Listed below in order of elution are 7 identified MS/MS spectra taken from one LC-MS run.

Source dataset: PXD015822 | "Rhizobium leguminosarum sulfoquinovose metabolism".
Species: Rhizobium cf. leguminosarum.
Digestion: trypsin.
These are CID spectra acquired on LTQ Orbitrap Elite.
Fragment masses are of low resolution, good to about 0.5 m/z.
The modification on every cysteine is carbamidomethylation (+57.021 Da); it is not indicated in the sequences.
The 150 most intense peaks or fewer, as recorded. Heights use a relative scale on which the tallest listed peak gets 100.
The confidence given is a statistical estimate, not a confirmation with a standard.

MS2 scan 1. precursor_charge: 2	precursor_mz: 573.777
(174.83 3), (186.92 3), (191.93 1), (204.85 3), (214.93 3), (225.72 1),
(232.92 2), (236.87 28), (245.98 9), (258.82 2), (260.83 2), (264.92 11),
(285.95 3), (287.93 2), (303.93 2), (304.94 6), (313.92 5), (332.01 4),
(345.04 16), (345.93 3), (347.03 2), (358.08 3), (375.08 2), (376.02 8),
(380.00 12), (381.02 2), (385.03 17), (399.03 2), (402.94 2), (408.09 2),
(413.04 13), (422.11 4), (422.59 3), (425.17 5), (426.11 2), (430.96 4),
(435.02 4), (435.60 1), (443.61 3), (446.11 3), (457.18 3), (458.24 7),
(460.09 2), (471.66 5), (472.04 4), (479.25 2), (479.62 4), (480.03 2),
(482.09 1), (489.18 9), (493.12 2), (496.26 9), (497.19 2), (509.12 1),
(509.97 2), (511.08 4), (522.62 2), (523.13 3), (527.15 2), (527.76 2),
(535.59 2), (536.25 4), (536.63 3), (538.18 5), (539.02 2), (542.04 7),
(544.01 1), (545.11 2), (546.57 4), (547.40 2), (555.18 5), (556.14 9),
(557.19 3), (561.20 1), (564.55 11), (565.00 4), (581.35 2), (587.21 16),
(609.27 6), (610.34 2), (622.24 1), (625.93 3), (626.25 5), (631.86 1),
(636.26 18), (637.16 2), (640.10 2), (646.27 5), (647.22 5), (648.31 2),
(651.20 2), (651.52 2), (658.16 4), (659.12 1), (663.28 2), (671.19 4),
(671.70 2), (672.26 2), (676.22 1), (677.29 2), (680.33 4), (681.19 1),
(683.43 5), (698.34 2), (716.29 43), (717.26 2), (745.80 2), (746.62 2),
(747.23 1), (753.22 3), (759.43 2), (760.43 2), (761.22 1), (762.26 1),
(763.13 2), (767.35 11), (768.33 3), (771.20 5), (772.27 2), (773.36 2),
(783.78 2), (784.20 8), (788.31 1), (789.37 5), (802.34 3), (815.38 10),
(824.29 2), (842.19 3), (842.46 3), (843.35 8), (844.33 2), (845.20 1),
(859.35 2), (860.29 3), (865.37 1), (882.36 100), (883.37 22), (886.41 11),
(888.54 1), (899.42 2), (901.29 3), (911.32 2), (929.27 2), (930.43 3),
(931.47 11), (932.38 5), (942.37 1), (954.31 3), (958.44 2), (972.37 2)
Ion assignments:
a2	236.87
b2	264.92
y4-H2O	358.08
y4	376.02
b3	380.00
b3 M+1	381.02
y5	489.18
b4	511.08
p-H2O++	564.55
y6	636.26
y6 M+1	637.16
b5-H2O	640.10
b5	658.16
b5 M+1	659.12
b6-H2O	753.22
y7	767.35
y7 M+1	768.33
b6	771.20
b6 M+1	772.27
b7-H2O	824.29
b7	842.19
y8	882.36
y8 M+1	883.37
ID: TYDMFIASAK - 99%

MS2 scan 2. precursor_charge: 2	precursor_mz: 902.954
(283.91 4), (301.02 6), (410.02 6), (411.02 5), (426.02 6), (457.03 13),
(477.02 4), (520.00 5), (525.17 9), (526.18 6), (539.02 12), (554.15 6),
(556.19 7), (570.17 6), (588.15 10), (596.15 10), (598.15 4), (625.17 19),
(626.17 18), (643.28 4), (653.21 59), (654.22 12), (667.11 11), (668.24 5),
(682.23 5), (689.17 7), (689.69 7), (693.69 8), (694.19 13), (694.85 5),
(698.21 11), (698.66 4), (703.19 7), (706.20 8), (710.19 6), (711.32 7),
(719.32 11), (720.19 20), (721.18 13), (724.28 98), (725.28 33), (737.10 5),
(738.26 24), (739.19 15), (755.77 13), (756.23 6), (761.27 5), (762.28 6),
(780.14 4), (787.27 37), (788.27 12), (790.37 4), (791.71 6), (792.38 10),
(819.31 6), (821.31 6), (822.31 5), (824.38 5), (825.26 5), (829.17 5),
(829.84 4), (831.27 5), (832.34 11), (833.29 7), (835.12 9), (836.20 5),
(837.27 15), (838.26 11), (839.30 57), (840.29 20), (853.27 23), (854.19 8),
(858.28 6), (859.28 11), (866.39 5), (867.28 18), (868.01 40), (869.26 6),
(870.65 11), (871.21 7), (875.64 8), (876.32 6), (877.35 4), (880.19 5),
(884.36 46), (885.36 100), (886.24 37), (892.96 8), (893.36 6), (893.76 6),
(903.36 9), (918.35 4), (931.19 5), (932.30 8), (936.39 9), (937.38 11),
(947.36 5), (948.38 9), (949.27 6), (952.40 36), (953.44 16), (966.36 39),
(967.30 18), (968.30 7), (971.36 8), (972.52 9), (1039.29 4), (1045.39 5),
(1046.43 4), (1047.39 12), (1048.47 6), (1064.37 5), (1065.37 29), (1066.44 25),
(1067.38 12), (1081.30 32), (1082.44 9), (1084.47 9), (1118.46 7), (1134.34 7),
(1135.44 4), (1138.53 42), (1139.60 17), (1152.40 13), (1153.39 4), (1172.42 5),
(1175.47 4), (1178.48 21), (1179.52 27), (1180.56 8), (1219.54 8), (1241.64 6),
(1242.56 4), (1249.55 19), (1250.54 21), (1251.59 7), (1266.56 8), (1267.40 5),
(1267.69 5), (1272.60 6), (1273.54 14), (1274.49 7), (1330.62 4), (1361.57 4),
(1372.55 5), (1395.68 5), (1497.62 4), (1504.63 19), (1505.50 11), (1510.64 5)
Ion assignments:
y3	301.02
b3	410.02
y4	457.03
b4	539.02
y5	556.19
y6	653.21
y6 M+1	654.22
b5	667.11
b5 M+1	668.24
y12++	698.21
y7	724.28
y7 M+1	725.28
y13++	755.77
y8-H2O	821.31
a6	825.26
y8	839.30
y8 M+1	840.29
b6	853.27
b6 M+1	854.19
b7-H2O	948.38
y9	952.40
y9 M+1	953.44
b7	966.36
b7 M+1	967.30
b8-NH3	1064.37
b8	1081.30
b8 M+1	1082.44
b9-H2O	1134.34
y10	1138.53
y10 M+1	1139.60
b9	1152.40
b9 M+1	1153.39
y11-NH3 or b10	1249.55
y11	1266.56
y11 M+1	1267.40
y12	1395.68
b12	1504.63
b12 M+1	1505.50
y13	1510.64
ID: FFDEQWIDAPVRPGK - 99%

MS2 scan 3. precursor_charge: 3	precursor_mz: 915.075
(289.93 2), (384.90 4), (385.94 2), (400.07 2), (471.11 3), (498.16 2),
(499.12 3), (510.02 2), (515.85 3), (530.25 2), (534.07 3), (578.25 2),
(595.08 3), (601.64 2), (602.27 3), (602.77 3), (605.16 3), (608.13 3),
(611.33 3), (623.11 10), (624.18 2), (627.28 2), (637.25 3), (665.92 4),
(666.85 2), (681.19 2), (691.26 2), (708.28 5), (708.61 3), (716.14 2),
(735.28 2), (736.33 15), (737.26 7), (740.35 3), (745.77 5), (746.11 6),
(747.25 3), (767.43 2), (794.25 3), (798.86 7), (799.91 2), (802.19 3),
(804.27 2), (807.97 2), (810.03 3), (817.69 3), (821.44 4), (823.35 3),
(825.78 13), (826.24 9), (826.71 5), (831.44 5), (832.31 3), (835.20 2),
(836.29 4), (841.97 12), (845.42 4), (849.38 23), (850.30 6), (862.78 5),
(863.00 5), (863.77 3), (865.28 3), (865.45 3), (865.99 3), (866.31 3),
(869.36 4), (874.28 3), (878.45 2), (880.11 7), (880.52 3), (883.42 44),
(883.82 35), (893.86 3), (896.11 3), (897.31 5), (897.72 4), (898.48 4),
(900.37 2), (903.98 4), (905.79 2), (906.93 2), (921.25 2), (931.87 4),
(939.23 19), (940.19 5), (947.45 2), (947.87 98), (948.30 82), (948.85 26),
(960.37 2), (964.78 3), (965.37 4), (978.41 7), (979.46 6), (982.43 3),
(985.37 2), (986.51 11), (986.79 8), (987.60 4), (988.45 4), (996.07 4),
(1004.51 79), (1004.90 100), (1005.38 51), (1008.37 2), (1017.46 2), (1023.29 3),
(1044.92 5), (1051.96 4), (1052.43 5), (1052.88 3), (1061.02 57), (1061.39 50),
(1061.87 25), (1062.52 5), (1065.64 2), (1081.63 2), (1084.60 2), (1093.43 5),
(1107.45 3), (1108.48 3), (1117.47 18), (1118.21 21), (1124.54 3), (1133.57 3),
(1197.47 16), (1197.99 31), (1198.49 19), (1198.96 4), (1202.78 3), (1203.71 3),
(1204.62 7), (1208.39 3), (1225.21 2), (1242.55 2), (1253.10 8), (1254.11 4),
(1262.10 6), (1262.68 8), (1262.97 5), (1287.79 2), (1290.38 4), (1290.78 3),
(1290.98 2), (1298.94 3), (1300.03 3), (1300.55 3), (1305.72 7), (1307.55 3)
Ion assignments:
b5	623.11
b5 M+1	624.18
b6	736.33
b6 M+1	737.26
y15++	825.78
y22+++	841.97
b7	849.38
b7 M+1	850.30
y16++	883.42
y17++	947.87
b8	978.41
y9	986.51
y18++	1004.90
y19++	1061.02
b9	1093.43
y20++	1117.47
y21++	1197.47
b21-NH3++ or b21-H2O++	1198.49
y22-H2O++	1253.10
ID: GYECLLLEDCCGATDYGNHLAAIK - 99%

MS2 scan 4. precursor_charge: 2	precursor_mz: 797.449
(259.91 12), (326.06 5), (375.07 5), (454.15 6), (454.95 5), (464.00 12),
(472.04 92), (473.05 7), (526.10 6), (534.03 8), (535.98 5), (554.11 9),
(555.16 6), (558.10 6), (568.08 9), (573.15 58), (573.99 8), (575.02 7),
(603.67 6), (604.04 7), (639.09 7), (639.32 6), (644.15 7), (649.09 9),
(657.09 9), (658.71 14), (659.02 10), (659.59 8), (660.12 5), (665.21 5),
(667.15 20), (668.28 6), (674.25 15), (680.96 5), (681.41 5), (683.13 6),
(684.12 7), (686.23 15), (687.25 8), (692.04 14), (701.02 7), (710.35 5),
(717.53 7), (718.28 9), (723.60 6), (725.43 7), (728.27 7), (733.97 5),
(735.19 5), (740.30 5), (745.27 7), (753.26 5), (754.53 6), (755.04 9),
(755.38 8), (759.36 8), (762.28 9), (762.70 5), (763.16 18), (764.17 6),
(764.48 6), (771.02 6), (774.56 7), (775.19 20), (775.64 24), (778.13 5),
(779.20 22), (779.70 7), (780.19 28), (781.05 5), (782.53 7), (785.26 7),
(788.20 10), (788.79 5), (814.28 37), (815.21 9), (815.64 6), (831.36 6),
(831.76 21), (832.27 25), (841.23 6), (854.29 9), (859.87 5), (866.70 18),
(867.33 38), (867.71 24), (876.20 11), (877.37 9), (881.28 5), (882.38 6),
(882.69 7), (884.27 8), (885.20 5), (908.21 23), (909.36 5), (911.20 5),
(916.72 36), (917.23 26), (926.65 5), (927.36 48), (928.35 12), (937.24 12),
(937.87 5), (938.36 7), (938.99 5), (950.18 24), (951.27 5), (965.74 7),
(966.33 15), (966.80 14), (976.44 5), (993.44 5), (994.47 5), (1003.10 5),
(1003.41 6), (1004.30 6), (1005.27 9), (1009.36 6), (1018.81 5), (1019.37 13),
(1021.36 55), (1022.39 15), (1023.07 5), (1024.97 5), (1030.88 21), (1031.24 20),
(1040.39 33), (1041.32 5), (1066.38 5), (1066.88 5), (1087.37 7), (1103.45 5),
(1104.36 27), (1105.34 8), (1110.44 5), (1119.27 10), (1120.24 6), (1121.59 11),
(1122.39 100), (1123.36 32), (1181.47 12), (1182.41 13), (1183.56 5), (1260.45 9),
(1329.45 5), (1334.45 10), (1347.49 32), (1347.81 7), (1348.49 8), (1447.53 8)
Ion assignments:
y2	259.91
y3	375.07
y4-H2O	454.15
y8++	464.00
y4	472.04
y4 M+1	473.05
a5	526.10
b5-H2O	535.98
b5	554.11
y5	573.15
y5 M+1	573.99
a6	639.09
b6-H2O	649.09
b6	667.15
y12++	674.25
y6	686.23
y6 M+1	687.25
b7-H2O	762.28
b7	780.19
b7 M+1	781.05
p-H2O++	788.20
y7	814.28
y7 M+1	815.21
b8	908.21
y8	927.36
y8 M+1	928.35
b9-H2O	1003.41
b9-NH3	1004.30
b9	1021.36
y9	1040.39
y9 M+1	1041.32
b10-H2O	1104.36
b10	1122.39
b10 M+1	1123.36
y11	1260.45
b12	1334.45
y12	1347.49
b13	1447.53
ID: FVSGYLIQLTPDLK - 99%

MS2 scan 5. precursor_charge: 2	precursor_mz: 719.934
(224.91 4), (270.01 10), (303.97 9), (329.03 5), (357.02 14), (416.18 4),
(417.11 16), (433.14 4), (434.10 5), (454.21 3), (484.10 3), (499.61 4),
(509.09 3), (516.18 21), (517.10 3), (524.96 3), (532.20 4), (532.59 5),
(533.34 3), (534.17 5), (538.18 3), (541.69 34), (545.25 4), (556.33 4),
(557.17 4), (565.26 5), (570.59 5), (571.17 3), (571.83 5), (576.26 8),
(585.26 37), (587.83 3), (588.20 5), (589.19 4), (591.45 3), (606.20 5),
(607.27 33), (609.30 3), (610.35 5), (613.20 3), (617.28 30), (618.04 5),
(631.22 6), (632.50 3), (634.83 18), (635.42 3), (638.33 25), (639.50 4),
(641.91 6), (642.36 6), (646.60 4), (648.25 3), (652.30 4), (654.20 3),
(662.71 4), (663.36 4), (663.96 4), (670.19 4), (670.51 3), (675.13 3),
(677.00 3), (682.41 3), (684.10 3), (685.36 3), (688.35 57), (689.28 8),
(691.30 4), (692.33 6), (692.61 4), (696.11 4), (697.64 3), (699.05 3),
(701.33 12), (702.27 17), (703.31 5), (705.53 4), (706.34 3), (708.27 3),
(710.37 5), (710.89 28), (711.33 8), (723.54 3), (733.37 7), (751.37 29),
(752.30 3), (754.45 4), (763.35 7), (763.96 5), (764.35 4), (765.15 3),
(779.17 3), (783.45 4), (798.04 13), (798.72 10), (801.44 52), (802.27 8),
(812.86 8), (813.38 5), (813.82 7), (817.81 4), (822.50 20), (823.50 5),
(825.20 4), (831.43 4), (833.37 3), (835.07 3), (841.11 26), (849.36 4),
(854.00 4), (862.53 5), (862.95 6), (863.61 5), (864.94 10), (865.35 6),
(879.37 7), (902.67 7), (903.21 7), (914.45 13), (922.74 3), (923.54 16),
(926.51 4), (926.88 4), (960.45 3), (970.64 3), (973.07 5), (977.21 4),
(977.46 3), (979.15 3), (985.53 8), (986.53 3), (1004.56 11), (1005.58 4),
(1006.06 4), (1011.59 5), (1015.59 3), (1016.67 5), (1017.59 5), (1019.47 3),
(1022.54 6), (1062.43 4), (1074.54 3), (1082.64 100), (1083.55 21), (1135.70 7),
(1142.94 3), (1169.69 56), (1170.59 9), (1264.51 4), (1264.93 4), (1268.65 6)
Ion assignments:
b3	270.01
y2	303.97
b4	357.02
y3	417.11
b5	454.21
y4	516.18
y4 M+1	517.10
y10++	541.69
y11++	585.26
y5	617.28
y12++	634.83
b7	638.33
b7 M+1	639.50
y6	688.35
y6 M+1	689.28
p-H2O++	710.89
b8-H2O	733.37
b8	751.37
b8 M+1	752.30
y7-H2O	783.45
y7	801.44
y7 M+1	802.27
b9	822.50
b9 M+1	823.50
y8	914.45
b10	923.54
y9	985.53
y9 M+1	986.53
b11-H2O	1004.56
b11-H2O M+1	1005.58
b11	1022.54
y10	1082.64
y10 M+1	1083.55
b12	1135.70
y11	1169.69
y11 M+1	1170.59
ID: GLVSPALLATVLER - 99%

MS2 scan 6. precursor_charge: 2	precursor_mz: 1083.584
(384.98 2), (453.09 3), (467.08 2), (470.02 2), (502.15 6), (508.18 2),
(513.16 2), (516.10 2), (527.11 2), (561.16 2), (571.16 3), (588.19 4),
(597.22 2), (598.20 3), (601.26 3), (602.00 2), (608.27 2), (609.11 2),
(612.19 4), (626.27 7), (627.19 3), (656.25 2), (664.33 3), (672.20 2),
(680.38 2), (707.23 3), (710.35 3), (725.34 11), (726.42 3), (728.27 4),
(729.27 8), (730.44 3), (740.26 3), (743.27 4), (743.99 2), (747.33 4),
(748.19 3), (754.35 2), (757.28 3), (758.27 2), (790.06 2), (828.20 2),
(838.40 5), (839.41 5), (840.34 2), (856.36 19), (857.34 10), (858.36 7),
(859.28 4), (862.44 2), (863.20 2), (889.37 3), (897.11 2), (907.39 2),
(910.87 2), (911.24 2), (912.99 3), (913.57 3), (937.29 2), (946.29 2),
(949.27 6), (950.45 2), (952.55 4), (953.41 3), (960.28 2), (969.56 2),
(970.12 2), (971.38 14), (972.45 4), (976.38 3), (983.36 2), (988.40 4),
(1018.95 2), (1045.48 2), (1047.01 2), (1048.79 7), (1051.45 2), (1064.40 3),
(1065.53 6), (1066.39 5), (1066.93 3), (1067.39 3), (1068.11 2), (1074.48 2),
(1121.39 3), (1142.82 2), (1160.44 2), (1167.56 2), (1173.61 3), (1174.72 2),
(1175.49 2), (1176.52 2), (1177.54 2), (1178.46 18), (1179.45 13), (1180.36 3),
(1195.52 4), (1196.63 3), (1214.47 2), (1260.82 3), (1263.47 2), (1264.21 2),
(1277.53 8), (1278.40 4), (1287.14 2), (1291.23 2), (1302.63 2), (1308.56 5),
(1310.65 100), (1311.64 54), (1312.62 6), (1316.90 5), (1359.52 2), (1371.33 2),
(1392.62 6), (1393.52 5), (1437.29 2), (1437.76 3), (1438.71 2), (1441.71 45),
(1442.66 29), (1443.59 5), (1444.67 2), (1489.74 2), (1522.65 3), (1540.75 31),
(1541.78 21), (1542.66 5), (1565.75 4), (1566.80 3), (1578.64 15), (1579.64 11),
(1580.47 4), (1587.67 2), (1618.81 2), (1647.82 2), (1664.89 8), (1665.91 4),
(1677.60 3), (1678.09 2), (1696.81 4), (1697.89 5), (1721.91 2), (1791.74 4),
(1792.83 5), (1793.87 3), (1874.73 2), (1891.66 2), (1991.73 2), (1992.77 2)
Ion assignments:
b4-NH3	453.09
y5	502.15
y6	601.26
b6	626.27
b6 M+1	627.19
b7	725.34
b7 M+1	726.42
y8	729.27
y8 M+1	730.44
b8-H2O	838.40
b8-NH3	839.41
b8	856.36
b8 M+1	857.34
y9	858.36
y9 M+1	859.28
y10	971.38
y10 M+1	972.45
b10-H2O	1064.40
b10-NH3	1065.53
b11-NH3	1178.46
b11-NH3 M+1	1179.45
b12	1308.56
y13	1310.65
y13 M+1	1311.64
b13	1437.76
b13 M+1	1438.71
y14	1441.71
y14 M+1	1442.66
y15-H2O	1522.65
y15	1540.75
y15 M+1	1541.78
b15	1565.75
b15 M+1	1566.80
b16	1664.89
b16 M+1	1665.91
y17	1696.81
b17	1721.91
b18	1792.83
b18 M+1	1793.87
ID: LDLQGVVMPEIIEGAVGAQAR - 99%

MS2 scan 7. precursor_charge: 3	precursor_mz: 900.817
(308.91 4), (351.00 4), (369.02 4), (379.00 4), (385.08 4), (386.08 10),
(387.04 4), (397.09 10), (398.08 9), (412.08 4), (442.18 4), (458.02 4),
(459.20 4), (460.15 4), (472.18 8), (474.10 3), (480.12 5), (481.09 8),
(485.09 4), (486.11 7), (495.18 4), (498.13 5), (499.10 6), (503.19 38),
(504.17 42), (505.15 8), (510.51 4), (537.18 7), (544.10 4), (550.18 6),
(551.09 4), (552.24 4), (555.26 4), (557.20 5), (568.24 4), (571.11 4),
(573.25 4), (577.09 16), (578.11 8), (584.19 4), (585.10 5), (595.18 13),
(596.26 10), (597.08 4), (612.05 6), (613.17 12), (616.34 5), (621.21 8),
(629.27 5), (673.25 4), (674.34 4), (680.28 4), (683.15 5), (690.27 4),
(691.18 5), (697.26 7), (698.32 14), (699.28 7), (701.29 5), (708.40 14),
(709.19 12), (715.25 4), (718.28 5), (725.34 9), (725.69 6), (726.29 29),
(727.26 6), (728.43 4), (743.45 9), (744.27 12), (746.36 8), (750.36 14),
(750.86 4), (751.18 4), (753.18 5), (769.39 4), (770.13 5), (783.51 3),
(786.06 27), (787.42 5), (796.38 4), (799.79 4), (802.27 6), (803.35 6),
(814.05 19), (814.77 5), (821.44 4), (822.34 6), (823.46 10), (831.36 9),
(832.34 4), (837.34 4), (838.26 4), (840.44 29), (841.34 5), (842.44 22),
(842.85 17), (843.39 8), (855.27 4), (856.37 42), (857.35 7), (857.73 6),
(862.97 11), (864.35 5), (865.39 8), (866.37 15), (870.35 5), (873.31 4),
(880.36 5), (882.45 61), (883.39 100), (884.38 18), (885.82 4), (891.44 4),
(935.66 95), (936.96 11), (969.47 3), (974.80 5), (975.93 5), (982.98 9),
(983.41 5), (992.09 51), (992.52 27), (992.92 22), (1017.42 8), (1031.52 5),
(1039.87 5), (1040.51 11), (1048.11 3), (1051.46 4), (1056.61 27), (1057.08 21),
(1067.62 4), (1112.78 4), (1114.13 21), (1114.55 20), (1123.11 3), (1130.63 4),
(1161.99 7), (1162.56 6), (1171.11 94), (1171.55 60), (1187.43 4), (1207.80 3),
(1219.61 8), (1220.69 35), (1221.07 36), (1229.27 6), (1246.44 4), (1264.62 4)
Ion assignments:
y4	386.08
y4 M+1	387.04
y7	698.32
y7 M+1	699.28
b6	718.28
y22+++	743.45
y15++	750.36
y8	769.39
y16++	786.06
b7	831.36
b7 M+1	832.34
y17++	842.44
b16++	866.37
y19++	935.66
y10	969.47
y20++	992.09
b9	1017.42
y11	1040.51
y21++	1056.61
y22++	1114.13
b10	1130.63
y23++	1171.11
y24++	1221.07
ID: IFVNDELGELAQALFAAEAALKPGGR - 90%